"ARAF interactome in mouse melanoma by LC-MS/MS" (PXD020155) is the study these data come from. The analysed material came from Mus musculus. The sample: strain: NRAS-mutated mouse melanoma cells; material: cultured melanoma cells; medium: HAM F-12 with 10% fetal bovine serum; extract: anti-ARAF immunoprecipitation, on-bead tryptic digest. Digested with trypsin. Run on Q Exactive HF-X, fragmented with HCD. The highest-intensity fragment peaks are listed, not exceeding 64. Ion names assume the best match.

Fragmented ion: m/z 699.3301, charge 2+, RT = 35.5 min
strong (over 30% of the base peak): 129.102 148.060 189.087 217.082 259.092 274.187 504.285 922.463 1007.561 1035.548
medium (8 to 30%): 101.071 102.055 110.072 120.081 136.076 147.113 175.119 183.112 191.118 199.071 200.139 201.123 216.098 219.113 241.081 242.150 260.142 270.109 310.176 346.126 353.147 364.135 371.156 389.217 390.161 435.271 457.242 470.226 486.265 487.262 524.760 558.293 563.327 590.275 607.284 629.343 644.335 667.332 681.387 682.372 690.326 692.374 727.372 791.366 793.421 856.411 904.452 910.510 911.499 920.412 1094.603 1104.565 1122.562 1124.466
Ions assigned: {"y1": 175.119, "y2": 274.187, "y3": 389.217, "y4": 486.265, "y6": 644.335, "y7": 791.366, "y8": 920.412, "y9^2": 524.760, "y10^2": 590.275, "b2": 219.113, "b5": 607.284, "b10": 1124.466, "y7-CH4SO": 727.372, "y8-CH4SO": 856.411, "a2": 191.118, "parent-CH4SO^2": 667.332, "parent-H2O^2": 690.326, "int(GTPD)": 371.156, "Imm-E": 102.055, "Imm-F": 120.081}
Rank 1: FAMKEM(ox)GTPDVR (prob. 99%)
Calculated mass: 1396.6479 Da
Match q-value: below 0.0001
Taxon: Mus musculus
Residues whose order the peaks leave open: F1-A2, G7-T8